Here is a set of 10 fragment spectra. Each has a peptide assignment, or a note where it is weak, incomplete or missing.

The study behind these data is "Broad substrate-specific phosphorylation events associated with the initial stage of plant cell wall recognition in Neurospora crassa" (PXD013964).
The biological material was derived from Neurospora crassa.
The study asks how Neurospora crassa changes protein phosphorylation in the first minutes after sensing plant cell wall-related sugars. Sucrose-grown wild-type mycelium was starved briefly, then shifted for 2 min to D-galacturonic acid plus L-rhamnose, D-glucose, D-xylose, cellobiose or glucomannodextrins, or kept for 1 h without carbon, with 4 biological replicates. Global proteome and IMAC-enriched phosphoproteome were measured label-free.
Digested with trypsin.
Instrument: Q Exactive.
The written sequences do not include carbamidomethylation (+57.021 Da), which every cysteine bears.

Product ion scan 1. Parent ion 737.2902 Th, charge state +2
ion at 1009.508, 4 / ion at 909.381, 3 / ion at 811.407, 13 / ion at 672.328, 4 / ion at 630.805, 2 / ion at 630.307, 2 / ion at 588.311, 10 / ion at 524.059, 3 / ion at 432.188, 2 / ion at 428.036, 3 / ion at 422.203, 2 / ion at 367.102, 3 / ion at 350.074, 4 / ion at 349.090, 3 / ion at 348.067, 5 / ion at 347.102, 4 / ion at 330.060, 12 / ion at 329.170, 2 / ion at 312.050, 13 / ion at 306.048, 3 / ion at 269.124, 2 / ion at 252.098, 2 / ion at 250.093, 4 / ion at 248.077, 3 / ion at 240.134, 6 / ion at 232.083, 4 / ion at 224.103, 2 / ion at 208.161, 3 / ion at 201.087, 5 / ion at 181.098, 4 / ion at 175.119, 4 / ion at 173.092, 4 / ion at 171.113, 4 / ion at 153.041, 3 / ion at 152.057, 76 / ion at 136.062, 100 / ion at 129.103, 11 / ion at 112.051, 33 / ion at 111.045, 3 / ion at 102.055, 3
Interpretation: QGT[Phospho]PTPGS[Phospho]PSTQR, 90%
Formula: C53H90N18O27P2
Labelled peaks: 175.119: y1 | 269.124: b3-H3PO4 | 329.170: y6-H3PO4(2+) | 349.090: b3-H2O | 350.074: b3-NH3 | 367.102: b3 | 588.311: y5 | 811.407: y8-H3PO4 | 909.381: y8 | 1009.508: y10-H3PO4

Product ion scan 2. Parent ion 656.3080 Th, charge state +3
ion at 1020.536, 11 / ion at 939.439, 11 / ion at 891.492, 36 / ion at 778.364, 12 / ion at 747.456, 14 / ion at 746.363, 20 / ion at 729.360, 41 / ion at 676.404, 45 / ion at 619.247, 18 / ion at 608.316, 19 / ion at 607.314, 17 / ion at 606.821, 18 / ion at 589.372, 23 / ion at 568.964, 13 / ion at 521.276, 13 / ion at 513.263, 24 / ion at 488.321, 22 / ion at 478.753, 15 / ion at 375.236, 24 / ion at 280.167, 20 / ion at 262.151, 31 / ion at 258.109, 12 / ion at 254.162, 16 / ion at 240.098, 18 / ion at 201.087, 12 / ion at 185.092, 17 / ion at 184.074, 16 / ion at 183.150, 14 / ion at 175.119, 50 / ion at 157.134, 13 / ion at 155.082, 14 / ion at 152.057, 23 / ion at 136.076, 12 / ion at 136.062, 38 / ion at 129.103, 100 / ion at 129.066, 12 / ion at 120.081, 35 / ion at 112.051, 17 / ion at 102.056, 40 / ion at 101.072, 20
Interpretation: SPS[Phospho]PGIEQAEGSASTLLSR, 85%; else S[Phospho]PSPGIEQAEGSASTLLSR, 10%
Formula: C78H132N23O34P
Labelled peaks, assuming the first: 101.072: Imm-Q | 102.056: Imm-E | 175.119: y1 | 185.092: b2 | 240.098: int. AEG-H2O | 258.109: int. AEG | 262.151: y2 | 375.236: y3 | 488.321: y4 | 521.276: b6-H3PO4 | 589.372: y5 | 619.247: b6 | 676.404: y6 | 778.364: b8-H3PO4 | 891.492: y9 | 1020.536: y10

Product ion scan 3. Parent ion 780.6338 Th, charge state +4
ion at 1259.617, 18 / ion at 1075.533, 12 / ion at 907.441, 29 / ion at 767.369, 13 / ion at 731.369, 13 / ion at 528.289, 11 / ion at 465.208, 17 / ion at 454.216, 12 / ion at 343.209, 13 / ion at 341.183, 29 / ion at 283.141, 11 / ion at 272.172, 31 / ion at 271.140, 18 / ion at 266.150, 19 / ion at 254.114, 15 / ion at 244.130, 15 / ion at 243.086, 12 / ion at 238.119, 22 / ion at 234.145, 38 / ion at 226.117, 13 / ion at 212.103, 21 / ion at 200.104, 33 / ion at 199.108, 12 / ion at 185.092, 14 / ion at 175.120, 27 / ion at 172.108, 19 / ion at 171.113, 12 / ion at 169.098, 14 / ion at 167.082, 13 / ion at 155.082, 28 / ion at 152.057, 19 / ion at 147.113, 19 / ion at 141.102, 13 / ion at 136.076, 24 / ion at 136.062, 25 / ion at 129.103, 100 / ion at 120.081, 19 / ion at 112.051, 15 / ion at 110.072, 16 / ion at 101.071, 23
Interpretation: QAAQTVADVKS[Phospho]PVQQTKPSPAPTSTTADSK, 35%; else QAAQT[Phospho]VADVKSPVQQTKPSPAPTSTTADSK, 15%; else QAAQTVADVKSPVQQT[Phospho]KPSPAPTSTTADSK, 5%; else other, 45%
Labelled peaks, assuming the first: 101.071: a1 | 129.103: y1-H2O | 147.113: y1 | 172.108: a2 | 200.104: b2 | 234.145: y2 | 254.114: b3-NH3 | 266.150: int. PAP | 271.140: b3 | 454.216: y9(2+) | 767.369: b8-H2O | 907.441: y9 | 1075.533: y11 | 1259.617: y13

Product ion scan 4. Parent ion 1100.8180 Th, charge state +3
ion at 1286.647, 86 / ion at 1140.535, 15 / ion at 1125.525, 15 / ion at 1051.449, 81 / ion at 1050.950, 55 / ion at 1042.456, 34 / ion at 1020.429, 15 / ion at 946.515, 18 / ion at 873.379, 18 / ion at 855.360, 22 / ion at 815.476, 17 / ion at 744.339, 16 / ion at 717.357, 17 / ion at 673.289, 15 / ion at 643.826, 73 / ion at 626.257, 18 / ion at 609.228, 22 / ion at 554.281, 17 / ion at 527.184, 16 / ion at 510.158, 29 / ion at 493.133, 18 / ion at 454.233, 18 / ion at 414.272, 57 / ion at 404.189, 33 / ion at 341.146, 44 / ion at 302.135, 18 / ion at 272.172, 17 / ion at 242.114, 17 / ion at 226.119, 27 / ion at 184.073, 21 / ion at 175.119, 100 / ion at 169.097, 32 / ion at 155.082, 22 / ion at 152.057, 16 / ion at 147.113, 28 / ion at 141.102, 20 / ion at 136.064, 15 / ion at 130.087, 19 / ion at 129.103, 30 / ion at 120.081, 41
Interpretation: GGS[Phospho]NNDVNNVEVESATEAFPGADMGSKEPAVK, 80%; else GGSNNDVNNVEVES[Phospho]ATEAFPGADMGSKEPAVK, 5%; else GGSNNDVNNVEVESAT[Phospho]EAFPGADMGSKEPAVK, 5%
Labelled peaks, assuming the first: 120.081: Imm-F | 129.103: y1-H2O | 130.087: y1-NH3 | 147.113: y1 | 184.073: b3-H3PO4 | 226.119: int. PGA | 302.135: int. ATE | 341.146: int. PGAD | 414.272: y4 | 527.184: b6-H3PO4 | 626.257: b7-H3PO4 | 643.826: y13(2+) | 717.357: y14(2+) | 815.476: y8 | 946.515: y9 | 1125.525: y22(2+) | 1286.647: y13

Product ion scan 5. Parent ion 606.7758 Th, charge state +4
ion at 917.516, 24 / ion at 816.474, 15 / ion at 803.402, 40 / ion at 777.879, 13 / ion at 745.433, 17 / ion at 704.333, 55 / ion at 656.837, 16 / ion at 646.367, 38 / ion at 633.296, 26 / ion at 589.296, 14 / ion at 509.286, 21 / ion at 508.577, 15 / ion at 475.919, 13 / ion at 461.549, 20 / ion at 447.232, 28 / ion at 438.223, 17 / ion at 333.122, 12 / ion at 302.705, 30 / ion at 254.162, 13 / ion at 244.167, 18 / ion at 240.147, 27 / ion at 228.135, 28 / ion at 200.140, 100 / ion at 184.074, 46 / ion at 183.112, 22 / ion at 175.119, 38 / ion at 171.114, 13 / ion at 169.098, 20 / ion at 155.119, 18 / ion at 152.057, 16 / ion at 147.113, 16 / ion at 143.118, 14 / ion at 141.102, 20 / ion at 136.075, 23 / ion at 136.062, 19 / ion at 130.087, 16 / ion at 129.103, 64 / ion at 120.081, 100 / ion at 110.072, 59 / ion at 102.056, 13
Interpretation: RPRS[Phospho]PDAKS[Phospho]ESHLVAADGQSR, 45%; else RPRS[Phospho]PDAKSES[Phospho]HLVAADGQSR, 35%; else RPRSPDAKS[Phospho]ES[Phospho]HLVAADGQSR, 10%
Labelled peaks, assuming the first: 102.056: Imm-E | 110.072: Imm-H | 175.119: y1 | 240.147: b4-H3PO4(2+) | 254.162: b2 | 447.232: y4 | 633.296: y6 | 704.333: y7 | 803.402: y8

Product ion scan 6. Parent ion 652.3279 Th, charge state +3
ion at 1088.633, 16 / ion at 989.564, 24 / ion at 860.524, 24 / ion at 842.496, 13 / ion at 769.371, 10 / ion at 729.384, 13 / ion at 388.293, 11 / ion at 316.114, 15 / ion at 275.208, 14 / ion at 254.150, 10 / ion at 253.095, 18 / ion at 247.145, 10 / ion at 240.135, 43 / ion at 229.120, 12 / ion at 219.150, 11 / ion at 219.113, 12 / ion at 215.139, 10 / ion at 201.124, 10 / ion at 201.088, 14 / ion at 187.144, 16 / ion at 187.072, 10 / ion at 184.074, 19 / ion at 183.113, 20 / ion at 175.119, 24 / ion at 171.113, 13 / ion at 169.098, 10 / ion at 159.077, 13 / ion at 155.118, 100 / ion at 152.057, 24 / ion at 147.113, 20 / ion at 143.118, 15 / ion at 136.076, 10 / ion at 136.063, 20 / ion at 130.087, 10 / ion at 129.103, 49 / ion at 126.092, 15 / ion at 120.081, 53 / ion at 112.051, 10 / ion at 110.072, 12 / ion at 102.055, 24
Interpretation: S[Phospho]IGTIDAEVESTGNILKK, 75%; else SIGT[Phospho]IDAEVESTGNILKK, 15%
Labelled peaks, assuming the first: 102.055: Imm-E | 129.103: y1-H2O | 130.087: y1-NH3 | 147.113: y1 | 183.113: b2-H3PO4 | 240.135: b3-H3PO4 | 253.095: a2 | 275.208: y2 | 316.114: int. DAE | 388.293: y3 | 769.371: b8-H3PO4 | 860.524: y8 | 989.564: y9 | 1088.633: y10

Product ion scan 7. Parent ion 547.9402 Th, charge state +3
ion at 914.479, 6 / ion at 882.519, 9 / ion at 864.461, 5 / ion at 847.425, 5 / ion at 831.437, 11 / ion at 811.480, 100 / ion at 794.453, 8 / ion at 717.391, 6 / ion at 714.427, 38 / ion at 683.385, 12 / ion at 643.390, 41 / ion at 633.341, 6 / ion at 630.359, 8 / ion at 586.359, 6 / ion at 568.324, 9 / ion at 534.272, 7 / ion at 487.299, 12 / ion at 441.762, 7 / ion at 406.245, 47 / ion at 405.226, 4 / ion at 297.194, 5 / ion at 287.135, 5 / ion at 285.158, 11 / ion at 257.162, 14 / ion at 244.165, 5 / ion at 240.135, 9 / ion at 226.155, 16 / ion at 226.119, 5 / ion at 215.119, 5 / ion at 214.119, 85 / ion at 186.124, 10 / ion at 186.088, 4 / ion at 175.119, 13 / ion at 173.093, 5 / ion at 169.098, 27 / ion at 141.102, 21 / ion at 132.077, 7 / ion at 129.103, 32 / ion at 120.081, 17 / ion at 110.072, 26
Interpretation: KFEPKT[Phospho]PTVEMVR, 90%
Formula: C70H117N18O23PS
Labelled peaks: 120.081: Imm-F | 175.119: y1 | 257.162: y2-NH3 | 405.226: y3 | 534.272: y4 | 630.359: b5 | 633.341: y5 | 831.437: y7 | 914.479: y8-H3PO4

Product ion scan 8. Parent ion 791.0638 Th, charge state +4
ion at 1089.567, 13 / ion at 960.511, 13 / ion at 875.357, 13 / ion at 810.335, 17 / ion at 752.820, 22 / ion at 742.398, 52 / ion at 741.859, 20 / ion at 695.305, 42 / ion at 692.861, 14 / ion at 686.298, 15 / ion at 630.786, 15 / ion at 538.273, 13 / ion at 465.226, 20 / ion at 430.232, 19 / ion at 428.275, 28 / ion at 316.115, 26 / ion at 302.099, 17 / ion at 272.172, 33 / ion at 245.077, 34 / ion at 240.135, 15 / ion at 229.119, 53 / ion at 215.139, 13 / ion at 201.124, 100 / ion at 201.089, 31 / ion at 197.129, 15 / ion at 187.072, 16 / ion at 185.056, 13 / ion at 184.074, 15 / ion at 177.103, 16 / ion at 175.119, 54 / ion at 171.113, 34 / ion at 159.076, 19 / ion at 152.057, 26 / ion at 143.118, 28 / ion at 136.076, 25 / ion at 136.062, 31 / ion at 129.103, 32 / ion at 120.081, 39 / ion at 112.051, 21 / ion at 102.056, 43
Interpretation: DLIDGEAELDDEEDDES[Phospho]FDEEAGDRPR, 90%
Formula: C124H186N33O62P
Labelled peaks: 102.056: Imm-E | 120.081: Imm-F | 175.119: y1 | 201.124: a2 | 229.119: b2 | 272.172: y2 | 302.099: int. DGE | 428.275: y3 | 465.226: y8(2+) | 630.786: y11-H3PO4(2+) | 695.305: y12-H3PO4(2+) | 752.820: y13-H3PO4(2+) | 810.335: y14-H3PO4(2+)

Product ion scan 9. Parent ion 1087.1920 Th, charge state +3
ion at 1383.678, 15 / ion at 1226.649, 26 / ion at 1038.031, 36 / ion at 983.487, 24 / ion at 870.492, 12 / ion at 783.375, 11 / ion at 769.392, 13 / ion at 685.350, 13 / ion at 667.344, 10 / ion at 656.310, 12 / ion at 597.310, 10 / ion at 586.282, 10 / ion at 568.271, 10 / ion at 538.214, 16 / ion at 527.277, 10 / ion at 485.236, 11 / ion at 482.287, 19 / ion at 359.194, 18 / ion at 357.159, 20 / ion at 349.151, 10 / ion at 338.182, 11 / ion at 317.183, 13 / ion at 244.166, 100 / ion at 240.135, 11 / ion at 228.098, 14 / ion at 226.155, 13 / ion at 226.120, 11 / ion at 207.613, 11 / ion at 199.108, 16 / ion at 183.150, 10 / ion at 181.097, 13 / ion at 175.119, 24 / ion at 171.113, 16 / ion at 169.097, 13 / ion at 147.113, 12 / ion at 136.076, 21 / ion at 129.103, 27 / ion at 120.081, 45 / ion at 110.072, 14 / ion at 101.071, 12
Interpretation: TSGVGTTVGSATAGTVSSLAFT[Phospho]PMQGLELVDPK, 35%; else TSGVGTTVGSATAGTVSS[Phospho]LAFTPMQGLELVDPK, 5%; else other, 60%
Labelled peaks, assuming the first: 101.071: Imm-Q | 120.081: Imm-F | 129.103: y1-H2O | 147.113: y1 | 226.155: y2-H2O | 228.098: b3-H2O | 244.166: y2 | 357.159: int. PMQ | 359.194: y3 | 485.236: b6-H2O | 586.282: b7-H2O | 656.310: int. PMQGLE | 685.350: b8-H2O | 870.492: y8 | 1226.649: y11

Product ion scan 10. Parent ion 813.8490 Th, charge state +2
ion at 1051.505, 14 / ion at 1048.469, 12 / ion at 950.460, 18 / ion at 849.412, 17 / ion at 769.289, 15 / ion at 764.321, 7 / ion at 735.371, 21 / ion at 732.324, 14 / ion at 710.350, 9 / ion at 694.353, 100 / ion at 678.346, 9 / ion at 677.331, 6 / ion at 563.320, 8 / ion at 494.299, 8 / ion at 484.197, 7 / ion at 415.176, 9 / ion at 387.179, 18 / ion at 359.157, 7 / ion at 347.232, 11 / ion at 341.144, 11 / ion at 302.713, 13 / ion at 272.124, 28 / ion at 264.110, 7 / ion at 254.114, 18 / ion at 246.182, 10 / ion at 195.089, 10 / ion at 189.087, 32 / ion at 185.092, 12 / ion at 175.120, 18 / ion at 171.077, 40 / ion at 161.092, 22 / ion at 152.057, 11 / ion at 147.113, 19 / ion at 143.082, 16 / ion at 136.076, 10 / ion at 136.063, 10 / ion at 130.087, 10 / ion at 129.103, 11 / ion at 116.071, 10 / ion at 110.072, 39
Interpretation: TSTSTTTNGDS[Phospho]FTVK, 99%
Formula: C63H104N17O31P
Labelled peaks: 129.103: y1-H2O | 130.087: y1-NH3 | 147.113: y1 | 161.092: a2 | 171.077: b2-H2O | 189.087: b2 | 246.182: y2 | 272.124: b3-H2O | 347.232: y3 | 359.157: b4-H2O | 494.299: y4 | 563.320: y5-H3PO4 | 678.346: y6-H3PO4 | 735.371: y7-H3PO4 | 849.412: y8-H3PO4 | 950.460: y9-H3PO4 | 1051.505: y10-H3PO4